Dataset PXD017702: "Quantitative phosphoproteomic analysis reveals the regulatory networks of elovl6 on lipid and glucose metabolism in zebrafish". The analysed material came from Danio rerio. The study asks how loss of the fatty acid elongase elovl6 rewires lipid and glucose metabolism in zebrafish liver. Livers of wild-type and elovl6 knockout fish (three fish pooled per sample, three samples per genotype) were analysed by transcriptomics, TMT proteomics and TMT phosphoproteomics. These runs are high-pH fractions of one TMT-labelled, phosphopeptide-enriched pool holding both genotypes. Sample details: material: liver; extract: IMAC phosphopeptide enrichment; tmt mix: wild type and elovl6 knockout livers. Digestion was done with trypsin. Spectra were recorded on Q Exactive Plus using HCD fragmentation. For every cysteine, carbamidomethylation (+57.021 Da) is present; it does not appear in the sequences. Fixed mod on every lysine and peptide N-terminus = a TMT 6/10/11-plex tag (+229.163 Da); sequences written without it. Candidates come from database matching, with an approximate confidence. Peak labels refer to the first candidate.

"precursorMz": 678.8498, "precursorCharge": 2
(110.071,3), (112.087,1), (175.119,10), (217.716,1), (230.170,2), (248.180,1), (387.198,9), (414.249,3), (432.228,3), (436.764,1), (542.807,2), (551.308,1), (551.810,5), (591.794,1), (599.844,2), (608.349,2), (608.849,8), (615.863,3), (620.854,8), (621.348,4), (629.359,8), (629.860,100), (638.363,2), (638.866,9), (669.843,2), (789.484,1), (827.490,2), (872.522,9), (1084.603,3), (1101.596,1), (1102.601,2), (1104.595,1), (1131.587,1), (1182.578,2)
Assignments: 175.119 y(1), 387.198 y(3), 432.228 b(2), 789.484 b(3), 1182.578 b(6), 591.794 b(6) 2+, 827.490 y(5)-H3PO4, 414.249 y(5)-H3PO4 2+, 872.522 b(4)-H3PO4, 436.764 b(4)-H3PO4 2+, 1084.603 b(6)-H3PO4, 542.807 b(6)-H3PO4 2+, 629.860 prec-H3PO4 2+, 669.843 prec-H2O 2+, 112.087 Imm-R-NH3, 230.170 tag ion
Candidate sequences: {"SDKT[Phospho]PDR": 0.90}
Mods: phosphorylation on T4
Error: -0.1 ppm
Intensity explained: 71%
Organism: Danio rerio
Order not shown by the fragments: S1-D2, P5-D6